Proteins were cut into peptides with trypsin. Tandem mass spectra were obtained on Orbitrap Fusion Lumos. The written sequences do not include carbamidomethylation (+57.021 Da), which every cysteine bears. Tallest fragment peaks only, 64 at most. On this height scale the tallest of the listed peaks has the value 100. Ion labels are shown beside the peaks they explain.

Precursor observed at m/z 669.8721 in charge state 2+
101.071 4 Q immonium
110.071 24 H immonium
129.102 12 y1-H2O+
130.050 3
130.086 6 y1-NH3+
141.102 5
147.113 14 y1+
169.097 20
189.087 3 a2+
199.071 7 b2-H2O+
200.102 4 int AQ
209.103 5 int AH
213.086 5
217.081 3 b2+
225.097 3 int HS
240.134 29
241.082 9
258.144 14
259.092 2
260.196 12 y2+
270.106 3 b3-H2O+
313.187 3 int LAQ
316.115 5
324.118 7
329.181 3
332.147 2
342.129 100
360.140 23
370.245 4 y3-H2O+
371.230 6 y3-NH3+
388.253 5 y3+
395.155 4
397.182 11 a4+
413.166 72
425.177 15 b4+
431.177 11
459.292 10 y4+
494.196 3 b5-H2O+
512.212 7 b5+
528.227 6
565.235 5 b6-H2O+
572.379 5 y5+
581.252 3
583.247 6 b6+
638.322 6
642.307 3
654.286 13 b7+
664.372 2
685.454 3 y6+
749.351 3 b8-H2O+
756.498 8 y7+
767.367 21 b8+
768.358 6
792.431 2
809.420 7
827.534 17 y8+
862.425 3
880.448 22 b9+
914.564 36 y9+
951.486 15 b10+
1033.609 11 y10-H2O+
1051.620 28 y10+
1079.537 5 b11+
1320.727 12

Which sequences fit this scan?
DTAHSAALLAQLK (prob. 99%)

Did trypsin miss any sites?
Zero missed sites.

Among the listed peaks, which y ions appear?
y1, y2, y3, y4, y5, y6, y7, y8, y9 and y10.